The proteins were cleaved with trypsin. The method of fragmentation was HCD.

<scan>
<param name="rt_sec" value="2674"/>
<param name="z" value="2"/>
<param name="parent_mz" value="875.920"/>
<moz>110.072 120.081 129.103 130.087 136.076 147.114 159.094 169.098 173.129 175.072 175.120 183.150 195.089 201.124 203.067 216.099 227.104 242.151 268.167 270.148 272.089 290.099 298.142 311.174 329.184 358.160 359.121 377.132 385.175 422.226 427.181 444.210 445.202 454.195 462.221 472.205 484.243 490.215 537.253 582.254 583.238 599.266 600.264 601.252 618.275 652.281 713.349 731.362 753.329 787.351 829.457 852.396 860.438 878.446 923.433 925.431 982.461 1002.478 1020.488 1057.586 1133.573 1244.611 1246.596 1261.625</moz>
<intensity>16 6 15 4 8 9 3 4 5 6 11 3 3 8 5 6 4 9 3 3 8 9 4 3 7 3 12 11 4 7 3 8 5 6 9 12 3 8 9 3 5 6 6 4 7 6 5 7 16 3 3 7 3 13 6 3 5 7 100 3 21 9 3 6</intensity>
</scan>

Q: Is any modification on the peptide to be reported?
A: No modification to report.

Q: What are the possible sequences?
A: SSDSLQLPAVTDDTSSK
Assignment confidence: 0.99
Next best: none found

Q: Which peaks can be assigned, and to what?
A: {"y1-H2O": 129.103, "y1-NH3": 130.087, "y1": 147.114, "internal-PA": 169.098, "internal-SL-CO": 173.129, "b2": 175.072, "internal-SL": 201.124, "internal-SD": 203.067, "internal-LQ": 242.151, "internal-PAV": 268.167, "b3-H2O": 272.089, "b3": 290.099, "internal-SLQ-H2O": 311.174, "internal-SLQ": 329.184, "b4-H2O": 359.121, "b4": 377.132, "y4": 422.226, "internal-DSLQ": 444.210, "y9++": 462.221, "b5-H2O": 472.205, "internal-PAVTD": 484.243, "b5": 490.215, "y5": 537.253, "internal-PAVTDD": 599.266, "b6-H2O": 600.264, "b6-NH3": 601.252, "b6": 618.275, "y6": 652.281, "b7-H2O": 713.349, "b7": 731.362, "y7": 753.329, "y8": 852.396, "y9": 923.433, "y10-H2O": 1002.478, "y10": 1020.488, "y11": 1133.573, "y12-NH3": 1244.611, "y12": 1261.625}

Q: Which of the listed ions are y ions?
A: y1, y4, y5, y6, y7, y8, y9, y10, y11 and y12.

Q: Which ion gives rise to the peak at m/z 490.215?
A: m/z 490.215, ion b5, the first 5 residues (SSDSL), charge 1+.

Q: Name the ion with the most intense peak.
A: The ion y10 accounts for m/z 1020.488: the last 10 residues (PAVTDDTSSK), charge 1+.

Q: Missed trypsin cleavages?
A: Missed sites: 0.